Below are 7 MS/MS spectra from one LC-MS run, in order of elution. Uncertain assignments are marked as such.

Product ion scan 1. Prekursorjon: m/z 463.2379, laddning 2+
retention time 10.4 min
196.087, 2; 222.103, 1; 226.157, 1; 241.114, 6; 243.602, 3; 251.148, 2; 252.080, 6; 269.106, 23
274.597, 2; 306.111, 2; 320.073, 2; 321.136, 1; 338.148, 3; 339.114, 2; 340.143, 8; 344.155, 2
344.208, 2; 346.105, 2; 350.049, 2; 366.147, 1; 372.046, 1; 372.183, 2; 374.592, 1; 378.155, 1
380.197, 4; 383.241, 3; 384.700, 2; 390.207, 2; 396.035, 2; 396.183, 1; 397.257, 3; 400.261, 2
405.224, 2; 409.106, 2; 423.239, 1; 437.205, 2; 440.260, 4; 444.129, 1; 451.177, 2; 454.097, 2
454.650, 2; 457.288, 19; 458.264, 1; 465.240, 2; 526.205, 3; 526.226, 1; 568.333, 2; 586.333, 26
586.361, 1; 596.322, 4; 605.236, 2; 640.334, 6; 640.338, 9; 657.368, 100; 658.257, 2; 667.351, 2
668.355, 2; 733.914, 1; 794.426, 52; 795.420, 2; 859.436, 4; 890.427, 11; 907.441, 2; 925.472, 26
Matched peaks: y4 at 457.288, y5 +E at 586.333, y6 +A at 657.368, y7 +H at 794.426, b2 +MH at 269.106, b3 +A at 340.143, b5 +EG at 526.205, y3-17 at 383.241, y4-17 at 440.260, y6-17 at 640.338, b4-18 at 451.177, a2 at 241.114, precursor at 925.472, internal HAE at 338.148
Peptide: MHAEGPKR (99%)
Matched intensity: 71%
Precursor neutral mass: 924.461 Da

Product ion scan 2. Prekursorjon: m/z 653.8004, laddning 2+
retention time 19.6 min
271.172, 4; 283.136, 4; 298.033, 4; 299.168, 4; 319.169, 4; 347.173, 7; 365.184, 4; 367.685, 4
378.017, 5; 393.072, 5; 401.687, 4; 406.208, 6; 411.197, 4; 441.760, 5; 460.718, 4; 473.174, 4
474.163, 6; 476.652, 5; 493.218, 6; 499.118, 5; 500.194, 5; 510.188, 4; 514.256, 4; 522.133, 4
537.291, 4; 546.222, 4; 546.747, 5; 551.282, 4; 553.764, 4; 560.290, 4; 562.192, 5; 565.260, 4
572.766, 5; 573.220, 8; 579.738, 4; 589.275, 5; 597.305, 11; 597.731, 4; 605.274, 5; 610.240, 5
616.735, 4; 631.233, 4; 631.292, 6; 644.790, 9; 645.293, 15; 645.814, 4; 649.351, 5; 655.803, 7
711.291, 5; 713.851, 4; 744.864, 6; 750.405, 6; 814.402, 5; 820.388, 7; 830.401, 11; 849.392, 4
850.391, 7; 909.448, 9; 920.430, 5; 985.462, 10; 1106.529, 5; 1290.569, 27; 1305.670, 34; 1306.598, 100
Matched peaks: y3 +GDR at 347.173, y5 +HL at 597.305, y6^2+ +H at 367.685, y7 +D at 849.392, y8 +A at 920.430, y8^2+ at 460.718, y9 +W at 1106.529, y9^2+ at 553.764, y10^2+ +A at 589.275, b5 at 573.220, precursor-18^2+ at 644.790, precursor-17^2+ at 645.293
Peptide: EAWADHHLGDR (99%)
Matched intensity: 17%
Precursor neutral mass: 1305.586 Da

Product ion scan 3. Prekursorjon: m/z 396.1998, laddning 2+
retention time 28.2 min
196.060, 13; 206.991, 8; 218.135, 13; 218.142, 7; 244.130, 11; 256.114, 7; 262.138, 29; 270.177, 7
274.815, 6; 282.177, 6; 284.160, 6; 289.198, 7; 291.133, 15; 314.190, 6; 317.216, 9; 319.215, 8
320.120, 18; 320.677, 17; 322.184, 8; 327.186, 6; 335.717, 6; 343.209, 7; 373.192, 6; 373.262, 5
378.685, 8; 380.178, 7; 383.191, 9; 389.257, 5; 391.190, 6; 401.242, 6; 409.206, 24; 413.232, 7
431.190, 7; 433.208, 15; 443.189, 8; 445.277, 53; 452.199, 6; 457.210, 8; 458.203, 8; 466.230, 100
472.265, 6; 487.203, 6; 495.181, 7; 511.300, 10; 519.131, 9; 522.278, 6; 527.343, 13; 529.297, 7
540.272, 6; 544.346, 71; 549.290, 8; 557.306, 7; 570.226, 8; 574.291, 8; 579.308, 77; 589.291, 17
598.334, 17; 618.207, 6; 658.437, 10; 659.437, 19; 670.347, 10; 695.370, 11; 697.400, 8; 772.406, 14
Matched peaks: y2 +DK at 262.138, y3 +F at 409.206, y4 +G at 466.230, y5 +L at 579.308, b4 at 383.191, y2-18 at 244.130, y3-18 at 391.190, internal GFD at 320.120, internal LGFD at 433.208
Peptide: DPLGFDK (95%)
Matched intensity: 33%
Precursor neutral mass: 790.385 Da

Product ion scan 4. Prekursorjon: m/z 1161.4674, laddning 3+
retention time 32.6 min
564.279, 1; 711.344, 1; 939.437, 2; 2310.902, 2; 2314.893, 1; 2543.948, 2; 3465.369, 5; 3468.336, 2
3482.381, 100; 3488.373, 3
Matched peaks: y5 at 564.279, y6 +F at 711.344, y8 +PM at 939.437, b20 at 2314.893, b23 +GGD at 2543.948, precursor at 3482.381
Peptide: LGDEVVIHC(+57.02)NQDDGDDEEC(+57.02)NGGDPMFSSSQR (60%)
Precursor neutral mass: 3481.380 Da

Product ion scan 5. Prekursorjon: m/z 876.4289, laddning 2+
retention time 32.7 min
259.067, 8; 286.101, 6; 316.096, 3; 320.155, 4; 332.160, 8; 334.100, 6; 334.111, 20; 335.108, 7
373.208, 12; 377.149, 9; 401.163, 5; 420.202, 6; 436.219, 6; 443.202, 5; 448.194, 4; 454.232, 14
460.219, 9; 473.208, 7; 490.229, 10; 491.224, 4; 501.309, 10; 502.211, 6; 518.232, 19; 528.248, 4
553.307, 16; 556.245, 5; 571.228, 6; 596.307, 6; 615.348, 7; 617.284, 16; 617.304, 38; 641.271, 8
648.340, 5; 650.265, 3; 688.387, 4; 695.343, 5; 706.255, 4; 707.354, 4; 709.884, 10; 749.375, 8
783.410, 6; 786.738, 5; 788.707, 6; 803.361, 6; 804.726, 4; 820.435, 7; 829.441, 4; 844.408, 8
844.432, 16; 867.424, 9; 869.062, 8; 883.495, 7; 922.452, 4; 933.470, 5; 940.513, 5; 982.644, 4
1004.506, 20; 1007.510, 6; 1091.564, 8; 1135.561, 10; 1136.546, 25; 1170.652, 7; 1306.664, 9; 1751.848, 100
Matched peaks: y3 +PEK at 373.208, y4 +K at 501.309, y5 +M(+15.99) at 648.340, y9 at 1004.506, y10 +M at 1135.561, y13^2+ +LAV at 709.884, y14^2+ +M(+15.99) at 783.410, b3 +GEM(+15.99) at 334.111, b5 +LA at 518.232, b6 +V at 617.304, b15^2+ at 803.361, y8-64 at 883.495, y9-64 at 940.513, b3-18 at 316.096, b5-64 at 454.232, b6-64 at 553.307, precursor-64^2+ at 844.432, precursor-18^2+ at 867.424, precursor at 1751.848
Peptide: GEM(+15.99)LAVMGELGM(+15.99)KPEK (90%)
Matched intensity: 52%
Precursor neutral mass: 1750.843 Da

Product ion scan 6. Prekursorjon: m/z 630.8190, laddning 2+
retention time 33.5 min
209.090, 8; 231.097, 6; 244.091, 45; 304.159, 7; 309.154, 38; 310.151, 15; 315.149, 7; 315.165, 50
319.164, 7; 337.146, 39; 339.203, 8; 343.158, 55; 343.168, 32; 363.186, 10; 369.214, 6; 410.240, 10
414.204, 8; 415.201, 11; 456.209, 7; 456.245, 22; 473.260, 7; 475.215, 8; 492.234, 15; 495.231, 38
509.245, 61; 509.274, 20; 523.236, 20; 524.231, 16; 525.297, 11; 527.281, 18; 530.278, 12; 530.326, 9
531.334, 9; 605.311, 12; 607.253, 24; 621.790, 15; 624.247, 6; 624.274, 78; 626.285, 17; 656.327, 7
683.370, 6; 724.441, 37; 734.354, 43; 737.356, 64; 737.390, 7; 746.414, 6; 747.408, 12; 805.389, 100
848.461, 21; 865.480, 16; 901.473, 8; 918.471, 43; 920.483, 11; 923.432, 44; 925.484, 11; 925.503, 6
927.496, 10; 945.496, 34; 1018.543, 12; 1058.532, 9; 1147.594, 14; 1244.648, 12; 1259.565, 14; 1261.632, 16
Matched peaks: y3 +TDK at 363.186, y4 +E at 492.234, y5 +I at 605.311, y6 +E at 734.354, y7 +A at 805.389, y8 +I at 918.471, y9^2+ +V at 509.274, b3 +AGD at 244.091, b4 +V at 343.158, b5 +I at 456.245, b6 +A at 527.281, b7 +E at 656.327, a4 at 315.165
Peptide: AGDVIAEIETDK (99%)
Matched intensity: 32%
Precursor neutral mass: 1259.623 Da

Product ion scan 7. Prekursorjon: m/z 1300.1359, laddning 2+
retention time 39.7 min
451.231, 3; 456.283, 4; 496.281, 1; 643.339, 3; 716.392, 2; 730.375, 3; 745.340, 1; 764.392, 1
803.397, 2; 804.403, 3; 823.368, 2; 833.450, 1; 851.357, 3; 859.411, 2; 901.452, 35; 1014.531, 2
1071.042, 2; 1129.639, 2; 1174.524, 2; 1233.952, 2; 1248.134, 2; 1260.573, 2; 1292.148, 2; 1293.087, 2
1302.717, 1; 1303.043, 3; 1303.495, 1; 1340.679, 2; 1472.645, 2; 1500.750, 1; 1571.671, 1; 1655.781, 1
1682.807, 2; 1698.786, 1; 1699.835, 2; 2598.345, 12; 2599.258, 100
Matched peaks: y3 +EFR at 451.231, y7 at 804.403, y8 +P at 901.452, y9 +L at 1014.531, b12 at 1260.573, b14 +PD at 1472.645, b16 +LL at 1698.786, b5-18 at 496.281, precursor at 2599.258
Peptide: LTDALQSEADESPDLLPPQGAEFR (90%)
Matched intensity: 70%
Precursor neutral mass: 2598.257 Da

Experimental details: The biological source of the sample is Caulobacter vibrioides NA1000. Sample conditions: strain: NA1000; material: whole cells. The protease used was trypsin. The data come from timsTOF Pro.